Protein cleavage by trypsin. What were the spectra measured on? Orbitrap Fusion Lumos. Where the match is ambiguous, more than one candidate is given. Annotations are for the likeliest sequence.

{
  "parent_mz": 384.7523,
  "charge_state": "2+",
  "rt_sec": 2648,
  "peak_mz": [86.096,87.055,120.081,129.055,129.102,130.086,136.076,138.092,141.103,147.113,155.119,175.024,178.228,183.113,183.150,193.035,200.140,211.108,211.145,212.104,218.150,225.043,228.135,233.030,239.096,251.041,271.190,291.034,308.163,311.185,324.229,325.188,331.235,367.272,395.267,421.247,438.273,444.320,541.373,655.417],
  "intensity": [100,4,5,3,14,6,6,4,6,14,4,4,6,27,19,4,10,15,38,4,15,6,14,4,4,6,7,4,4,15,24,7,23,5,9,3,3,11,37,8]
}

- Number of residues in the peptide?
  Residue count: 7.

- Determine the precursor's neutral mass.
  767.490 Da, the result of (m/z minus 1.00728) times 2.

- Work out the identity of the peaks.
  147.113	y1 +K
218.150	y2 +A
331.235	y3 +L
444.320	y4 +L
541.373	y5 +P
271.190	y5++
655.417	y6 +N
228.135	b2 +IN
325.188	b3 +P
438.273	b4 +L
129.102	y1-H2O
130.086	y1-NH3
211.108	b2-NH3
308.163	b3-NH3
421.247	b4-NH3
200.140	a2
183.150	internal PL-CO
211.145	internal PL
212.104	internal NP
324.229	internal PLL
395.267	internal PLLA
86.096	imm. L/I
87.055	imm. N

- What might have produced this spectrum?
  INPLLAK (firm)

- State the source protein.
  Uncharacterized protein (PBANKA_0307100, A0A509AH36), residues 697 to 703.

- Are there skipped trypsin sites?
  No.

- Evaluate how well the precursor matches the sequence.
  The mass error is -0.6 ppm, as the calculated m/z is 384.7525.

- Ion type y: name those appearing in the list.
  y1, y2, y3, y4, y5 and y6.